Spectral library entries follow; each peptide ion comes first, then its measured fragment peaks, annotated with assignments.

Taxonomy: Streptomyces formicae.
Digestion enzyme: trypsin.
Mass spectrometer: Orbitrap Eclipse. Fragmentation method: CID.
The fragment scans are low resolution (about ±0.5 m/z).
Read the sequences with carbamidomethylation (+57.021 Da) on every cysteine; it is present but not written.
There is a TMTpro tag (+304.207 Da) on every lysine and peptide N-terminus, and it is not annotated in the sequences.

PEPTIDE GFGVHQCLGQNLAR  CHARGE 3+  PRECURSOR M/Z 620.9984
401.71=492 "b5++"; 402.27=205; 410.29=353; 430.75=258; 451.40=663; 465.76=741; 466.28=242; 473.23=154 "y4"; 521.29=369; 521.81=136;
529.29=174; 530.27=138; 531.78=194; 545.76=565 "b7++"; 546.30=181; 552.42=199; 556.86=259; 564.27=186; 566.35=219 "b3"; 566.98=320;
567.37=379; 577.35=275; 586.14=176; 591.03=146; 595.05=189; 598.83=614 "y10++"; 599.37=142; 602.35=314 "b8++"; 603.31=326; 605.34=342;
605.66=361; 606.13=258; 609.36=145; 611.90=288; 612.34=184; 615.52=440; 637.47=165; 643.67=277; 643.98=300; 658.32=669 "y6";
664.42=157; 665.41=999 "b4"; 666.37=203 "b4 isotope"; 677.38=379; 677.88=297; 751.91=173 "b11++"; 752.47=148; 771.45=419 "y7"; 772.55=146 "y7 isotope"; 782.48=152;
793.46=246; 802.49=369 "b5"; 808.44=227 "b12++"; 808.93=170; 843.98=230 "b13++"; 844.42=163; 844.89=216; 852.93=260; 853.37=793; 853.92=685;
931.55=888 "y8"; 932.54=363 "y8 isotope"; 1059.57=581 "y9"; 1060.59=237 "y9 isotope"
Est. probability: 99%

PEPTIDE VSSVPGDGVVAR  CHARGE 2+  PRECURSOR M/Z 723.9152
305.19=44; 376.15=72; 404.30=265 "b1"; 418.24=37; 491.19=70; 501.37=627 "y5"; 502.29=78 "y5 isotope"; 578.36=111 "b3"; 599.27=52 "y6-NH3"; 607.84=39;
614.44=53; 642.27=65; 642.63=37; 649.42=82 "a4"; 659.47=86 "b4-H2O"; 667.24=45; 669.83=36; 671.42=999; 674.98=35; 677.50=316 "b4";
679.15=56; 685.31=38; 686.47=40; 687.92=69; 688.23=53; 688.63=56; 689.05=81; 689.46=43; 691.91=125; 695.29=34;
696.72=46; 697.58=729; 702.76=57; 703.19=42; 705.82=127; 706.32=235; 707.39=39; 709.95=70; 712.28=41; 713.66=35;
714.89=228 "prec-H2O++"; 715.32=99; 741.84=66; 770.38=306 "y8"; 869.63=53 "y9"; 906.72=36; 913.44=53; 921.50=59; 946.60=500 "b7"; 956.59=106 "y10";
1029.61=76; 1043.57=470 "y11"; 1044.57=58 "y11 isotope"; 1217.73=59; 1272.78=85 "b11"; 1285.63=68; 1286.67=252; 1287.69=130; 1288.07=35; 1288.64=227;
1289.72=297; 1290.76=261; 1291.68=347; 1292.75=248
Est. probability: 99%

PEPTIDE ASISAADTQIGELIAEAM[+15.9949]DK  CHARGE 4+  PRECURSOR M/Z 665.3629
357.29=260; 392.72=135; 403.25=197; 451.32=853 "y1"; 460.78=121; 492.70=242; 502.34=207; 508.43=149; 511.27=418; 511.78=173;
518.34=484; 544.34=999; 549.45=198 "y7++ or y2-NH3"; 566.43=845 "y2"; 573.74=121; 575.32=359; 575.89=134; 576.73=509; 591.72=433; 592.33=285;
607.30=138; 616.00=131; 619.58=162; 621.48=199; 622.86=158; 630.33=226; 631.84=866 "b10++"; 632.41=538; 632.92=125; 633.48=130;
637.47=223; 643.30=199; 643.75=134; 645.28=263; 647.48=773; 648.37=187; 655.45=165; 656.43=382; 656.98=356; 692.57=166;
698.92=989 "y10++"; 699.60=810; 713.46=333 "y3"; 714.46=139 "y3 isotope"; 724.89=123 "b12++"; 736.46=126; 755.40=332 "y11++"; 755.92=402; 756.53=153; 772.38=156;
772.93=130; 781.37=121; 782.45=128; 819.45=173 "y12++"; 819.98=148; 828.86=160; 829.46=130; 837.96=120 "b14++"; 838.47=133; 880.45=307;
920.55=177 "b7"; 927.47=124 "y14++"; 927.99=165; 929.56=122
Est. probability: 90%

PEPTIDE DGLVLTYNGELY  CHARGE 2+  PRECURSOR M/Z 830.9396
295.12=36 "y2"; 451.32=70; 566.33=43; 595.20=43 "y5"; 598.26=40; 619.40=32; 623.35=95; 674.82=78; 675.45=59; 678.25=50;
683.81=401; 684.44=68; 689.50=124 "b4"; 707.31=30; 719.63=34; 731.45=75; 731.91=35; 736.82=59; 737.47=53; 740.39=521;
740.87=77; 742.94=32; 745.66=29; 756.84=34; 757.45=678; 758.28=73; 758.73=36; 760.55=38; 761.60=53; 770.43=999;
771.15=59; 786.43=37; 787.96=34; 790.07=56; 790.49=31; 795.89=381; 796.43=113; 802.50=223 "b5"; 803.55=33 "b5 isotope"; 804.79=215;
808.90=34; 809.97=36; 812.96=48; 817.58=32; 818.73=30; 821.99=38 "prec-H2O++"; 859.39=128 "y7"; 860.35=33 "y7 isotope"; 862.79=31; 886.17=32;
891.01=36; 903.59=151 "b6"; 958.33=30; 972.48=64 "y8"; 996.09=85; 996.65=62; 1056.08=31; 1066.58=110 "b7"; 1095.55=41; 1180.62=71 "b8";
1210.67=37; 1358.87=39; 1366.76=164 "b10"; 1503.97=34
Est. probability: 99%